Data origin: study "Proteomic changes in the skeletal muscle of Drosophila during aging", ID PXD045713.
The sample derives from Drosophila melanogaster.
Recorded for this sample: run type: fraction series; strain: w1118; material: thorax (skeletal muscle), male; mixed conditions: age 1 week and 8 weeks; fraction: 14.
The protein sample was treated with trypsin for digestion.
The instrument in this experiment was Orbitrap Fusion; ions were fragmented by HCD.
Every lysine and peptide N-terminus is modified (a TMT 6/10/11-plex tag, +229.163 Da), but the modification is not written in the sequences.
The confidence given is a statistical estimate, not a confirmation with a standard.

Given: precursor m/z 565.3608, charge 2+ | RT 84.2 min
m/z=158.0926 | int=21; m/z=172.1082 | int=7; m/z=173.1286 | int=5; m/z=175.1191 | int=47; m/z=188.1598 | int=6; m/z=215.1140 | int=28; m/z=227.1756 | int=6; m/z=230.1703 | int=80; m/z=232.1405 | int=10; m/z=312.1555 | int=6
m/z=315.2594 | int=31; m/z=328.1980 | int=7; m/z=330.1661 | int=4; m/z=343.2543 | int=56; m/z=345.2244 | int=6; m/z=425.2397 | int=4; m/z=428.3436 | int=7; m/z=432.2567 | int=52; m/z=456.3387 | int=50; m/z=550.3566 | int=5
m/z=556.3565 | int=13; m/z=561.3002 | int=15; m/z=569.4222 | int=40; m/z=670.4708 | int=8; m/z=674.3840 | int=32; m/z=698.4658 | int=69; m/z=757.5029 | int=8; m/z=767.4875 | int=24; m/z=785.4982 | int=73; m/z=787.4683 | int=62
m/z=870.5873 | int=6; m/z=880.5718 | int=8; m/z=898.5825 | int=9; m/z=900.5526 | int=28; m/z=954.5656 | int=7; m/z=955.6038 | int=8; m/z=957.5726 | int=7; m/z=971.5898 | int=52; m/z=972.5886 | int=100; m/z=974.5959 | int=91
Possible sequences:
1. LLLESIGR	firm
Modifications: only the fixed ones | Chemical formula: C48[13C]4H93N12[15N]O14 | Intensity explained: 71% | Backbone bonds with an ion: 7 of 7 | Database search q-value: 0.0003 | Precursor neutral mass: 1128.707 Da
Fragment ions:
m/z=158.0926 | int=21 | assignment=y1-17; m/z=172.1082 | int=7 | assignment=?; m/z=173.1286 | int=5 | assignment=?; m/z=175.1191 | int=47 | assignment=y1; m/z=188.1598 | int=6 | assignment=?; m/z=215.1140 | int=28 | assignment=y2-17; m/z=227.1756 | int=6 | assignment=int. LL; m/z=230.1703 | int=80 | assignment=cleaved tag; m/z=232.1405 | int=10 | assignment=y2; m/z=312.1555 | int=6 | assignment=int. LES-18
m/z=315.2594 | int=31 | assignment=a1; m/z=328.1980 | int=7 | assignment=y3-17; m/z=330.1661 | int=4 | assignment=int. LES; m/z=343.2543 | int=56 | assignment=b1; m/z=345.2244 | int=6 | assignment=y3; m/z=425.2397 | int=4 | assignment=?; m/z=428.3436 | int=7 | assignment=a2; m/z=432.2567 | int=52 | assignment=y4; m/z=456.3387 | int=50 | assignment=b2; m/z=550.3566 | int=5 | assignment=?
m/z=556.3565 | int=13 | assignment=precursor-18^2; m/z=561.3002 | int=15 | assignment=y5; m/z=569.4222 | int=40 | assignment=b3; m/z=670.4708 | int=8 | assignment=a4; m/z=674.3840 | int=32 | assignment=y6; m/z=698.4658 | int=69 | assignment=b4; m/z=757.5029 | int=8 | assignment=a5; m/z=767.4875 | int=24 | assignment=b5-18; m/z=785.4982 | int=73 | assignment=b5; m/z=787.4683 | int=62 | assignment=y7
m/z=870.5873 | int=6 | assignment=a6; m/z=880.5718 | int=8 | assignment=b6-18; m/z=898.5825 | int=9 | assignment=b6; m/z=900.5526 | int=28 | assignment=?; m/z=954.5656 | int=7 | assignment=?; m/z=955.6038 | int=8 | assignment=b7; m/z=957.5726 | int=7 | assignment=?; m/z=971.5898 | int=52 | assignment=?; m/z=972.5886 | int=100 | assignment=?; m/z=974.5959 | int=91 | assignment=?